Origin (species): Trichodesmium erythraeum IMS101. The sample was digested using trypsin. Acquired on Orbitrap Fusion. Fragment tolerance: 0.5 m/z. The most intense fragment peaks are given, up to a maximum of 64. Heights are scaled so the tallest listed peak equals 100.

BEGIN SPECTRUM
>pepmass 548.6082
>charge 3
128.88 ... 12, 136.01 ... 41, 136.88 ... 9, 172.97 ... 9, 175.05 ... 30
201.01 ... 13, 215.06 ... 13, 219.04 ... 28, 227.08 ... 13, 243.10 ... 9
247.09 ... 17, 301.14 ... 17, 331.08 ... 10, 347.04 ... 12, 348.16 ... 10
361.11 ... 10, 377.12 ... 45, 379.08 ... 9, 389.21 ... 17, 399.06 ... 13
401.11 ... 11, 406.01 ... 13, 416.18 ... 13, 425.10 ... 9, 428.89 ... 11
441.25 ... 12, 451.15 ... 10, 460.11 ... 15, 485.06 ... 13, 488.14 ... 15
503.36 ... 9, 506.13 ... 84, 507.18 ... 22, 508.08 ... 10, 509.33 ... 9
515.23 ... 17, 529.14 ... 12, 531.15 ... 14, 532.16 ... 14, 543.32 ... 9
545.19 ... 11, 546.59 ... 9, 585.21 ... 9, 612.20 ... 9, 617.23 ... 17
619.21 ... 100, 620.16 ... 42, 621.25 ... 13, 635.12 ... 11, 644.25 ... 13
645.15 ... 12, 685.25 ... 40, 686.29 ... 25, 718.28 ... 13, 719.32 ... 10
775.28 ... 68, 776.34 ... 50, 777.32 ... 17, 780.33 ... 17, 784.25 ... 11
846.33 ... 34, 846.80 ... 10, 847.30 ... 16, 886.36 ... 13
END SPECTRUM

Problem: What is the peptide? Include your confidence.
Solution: VFTATDYAGVIEAMR (prob. 99%)

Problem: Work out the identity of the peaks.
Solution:
136.01: Imm-Y
175.05: y1
219.04: a2
247.09: b2
377.12: y3
401.11: b4-H2O
488.14: y4-H2O
506.13: y4
507.18: y4 isotope
617.23: b6-H2O
619.21: y5
620.16: y5 isotope
635.12: b6
718.28: y6
775.28: y7
846.33: y8

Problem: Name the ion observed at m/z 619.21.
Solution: m/z 619.21 is assigned as y5, that is, the last 5 residues (IEAMR), charge 1+.